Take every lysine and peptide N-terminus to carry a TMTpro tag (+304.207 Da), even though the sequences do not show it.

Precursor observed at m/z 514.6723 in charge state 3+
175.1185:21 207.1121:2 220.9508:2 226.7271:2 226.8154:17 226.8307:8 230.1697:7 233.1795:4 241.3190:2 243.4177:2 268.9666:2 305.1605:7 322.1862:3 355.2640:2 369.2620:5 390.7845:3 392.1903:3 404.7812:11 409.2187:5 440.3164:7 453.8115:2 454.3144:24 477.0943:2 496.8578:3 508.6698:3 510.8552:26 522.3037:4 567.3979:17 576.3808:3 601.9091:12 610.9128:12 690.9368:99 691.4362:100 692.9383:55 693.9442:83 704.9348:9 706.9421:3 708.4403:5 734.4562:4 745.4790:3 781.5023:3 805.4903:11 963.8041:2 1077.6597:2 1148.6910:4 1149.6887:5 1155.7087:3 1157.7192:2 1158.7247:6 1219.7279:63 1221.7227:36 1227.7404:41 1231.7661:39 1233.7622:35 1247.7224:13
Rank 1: KAVLLSFR
Est. probability: 0.99
Mass error: +0.0 ppm | Explained intensity: 20% | Cleavages seen: 7 of 7 | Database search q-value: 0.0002 | Residues the ladder does not order: none
Fragment ions: 175.12 is y1; 305.16 is y2-NH3; 322.19 is y2; 369.26 is b1(2+); 392.19 is y3-NH3; 404.78 is b2(2+); 409.22 is y3; 454.31 is b3(2+); 508.67 is precursor-H2O(3+); 510.86 is b4(2+); 522.30 is y4; 567.40 is b5(2+); 601.91 is b6-H2O(2+); 610.91 is b6(2+); 734.46 is y6; 805.49 is y7

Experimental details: The digestion used trypsin. The instrument used was Orbitrap Fusion Lumos.